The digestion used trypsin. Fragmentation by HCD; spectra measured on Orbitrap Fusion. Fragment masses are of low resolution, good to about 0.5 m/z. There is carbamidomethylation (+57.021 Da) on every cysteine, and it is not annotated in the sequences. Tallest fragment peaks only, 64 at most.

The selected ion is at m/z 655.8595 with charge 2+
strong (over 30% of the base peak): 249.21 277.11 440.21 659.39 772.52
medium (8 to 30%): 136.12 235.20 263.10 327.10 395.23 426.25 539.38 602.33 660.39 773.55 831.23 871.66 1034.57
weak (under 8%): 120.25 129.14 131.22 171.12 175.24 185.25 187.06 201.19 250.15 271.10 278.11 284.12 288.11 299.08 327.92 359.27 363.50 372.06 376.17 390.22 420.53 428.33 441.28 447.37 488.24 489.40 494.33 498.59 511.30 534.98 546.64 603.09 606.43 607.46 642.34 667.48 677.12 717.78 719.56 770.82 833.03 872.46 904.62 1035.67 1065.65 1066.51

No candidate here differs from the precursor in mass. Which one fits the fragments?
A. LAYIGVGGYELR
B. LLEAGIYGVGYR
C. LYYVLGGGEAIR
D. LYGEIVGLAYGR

C, i.e. LYYVLGGGEAIR.

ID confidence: secure
Peaks accounted for: 659.39: y7; 772.52: y8; 277.11: b2; 249.21: a2; 440.21: b3; 136.12: Y immonium; 871.66: y9; 660.39: y7 isotope; 1034.57: y10; 773.55: y8 isotope; 602.33: y6; 539.38: b4; 642.34: y7-NH3; 359.27: y3; 511.30: a4; 175.24: y1; 441.28: b3 isotope; 1035.67: y10 isotope; 488.24: y4; 288.11: y2; 872.46: y9 isotope